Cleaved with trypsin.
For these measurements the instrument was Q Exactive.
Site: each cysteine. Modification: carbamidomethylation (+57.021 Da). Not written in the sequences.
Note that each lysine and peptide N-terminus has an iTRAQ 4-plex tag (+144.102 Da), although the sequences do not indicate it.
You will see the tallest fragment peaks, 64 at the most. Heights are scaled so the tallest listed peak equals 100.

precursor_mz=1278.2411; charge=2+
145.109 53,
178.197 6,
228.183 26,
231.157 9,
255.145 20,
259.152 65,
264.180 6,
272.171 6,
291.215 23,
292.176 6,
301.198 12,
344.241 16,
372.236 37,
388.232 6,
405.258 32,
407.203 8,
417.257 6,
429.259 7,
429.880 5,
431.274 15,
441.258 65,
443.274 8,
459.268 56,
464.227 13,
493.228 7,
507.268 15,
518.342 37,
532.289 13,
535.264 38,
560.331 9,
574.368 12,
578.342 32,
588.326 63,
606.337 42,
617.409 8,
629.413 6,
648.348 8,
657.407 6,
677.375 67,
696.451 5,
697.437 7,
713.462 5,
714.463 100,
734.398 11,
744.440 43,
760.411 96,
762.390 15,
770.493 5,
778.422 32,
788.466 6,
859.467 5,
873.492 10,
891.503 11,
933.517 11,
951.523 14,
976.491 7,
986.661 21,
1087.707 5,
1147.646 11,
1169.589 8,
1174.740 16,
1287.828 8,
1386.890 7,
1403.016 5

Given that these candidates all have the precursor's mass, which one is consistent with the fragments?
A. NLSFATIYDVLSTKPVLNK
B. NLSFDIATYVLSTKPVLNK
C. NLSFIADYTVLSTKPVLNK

A (NLSFATIYDVLSTKPVLNK). For the b and y ions, the match counts are 18 for A, 15 for B and 15 for C.

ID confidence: 99%
Ion assignments: y5 (714.46); b6-H2O (760.41); b5 (677.38); b1 (259.15); b3-H2O (441.26); b4-H2O (588.33); b3 (459.27); whole tag (145.11); b4 (606.34); b2 (372.24); y3 (518.34); a4 (578.34); y2 (405.26); b6 (778.42); y1 (291.22); y6 (986.66); a2 (344.24); y8 (1174.74); a3 (431.27); int(LSTK) (574.37); b7 (891.50); b7-H2O (873.49); a1 (231.16); y9 (1287.83); b9 (1169.59); y4 (617.41); y5-NH3 (697.44); y10 (1386.89); int(TIYD) (493.23); y2-NH3 (388.23); y7 (1087.71)